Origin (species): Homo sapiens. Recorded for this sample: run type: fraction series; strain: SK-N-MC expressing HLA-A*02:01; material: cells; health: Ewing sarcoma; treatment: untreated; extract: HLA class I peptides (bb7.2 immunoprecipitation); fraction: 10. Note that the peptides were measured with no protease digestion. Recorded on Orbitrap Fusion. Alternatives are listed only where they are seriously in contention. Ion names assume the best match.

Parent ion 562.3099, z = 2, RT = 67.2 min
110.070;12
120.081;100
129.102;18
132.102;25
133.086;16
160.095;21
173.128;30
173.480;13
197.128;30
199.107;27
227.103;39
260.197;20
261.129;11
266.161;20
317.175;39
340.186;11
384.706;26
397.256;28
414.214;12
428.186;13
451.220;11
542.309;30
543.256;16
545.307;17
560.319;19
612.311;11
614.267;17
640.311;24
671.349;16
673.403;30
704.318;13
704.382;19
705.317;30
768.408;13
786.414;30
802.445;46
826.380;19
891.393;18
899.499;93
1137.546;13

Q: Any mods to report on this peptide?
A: Yes, modified as follows: cyclisation to pyroglutamate on the N-terminus.

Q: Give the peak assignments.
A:
110.07,Imm-H
132.10,y1
197.13,a2
260.20,y2
340.19,int. LPE
397.26,y3
414.21,int. LYH
451.22,b4
542.31,y4-H2O
543.26,int. ELYH
560.32,y4
640.31,int. PELYH
673.40,y5
768.41,int. PELYHK
802.45,y6
899.50,y7

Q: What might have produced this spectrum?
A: (-17.03)-QLPELYHKI, 0.99

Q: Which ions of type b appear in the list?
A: b4.

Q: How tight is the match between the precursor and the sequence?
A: The m/z should be 562.3109 in theory, so the error is -1.9 ppm.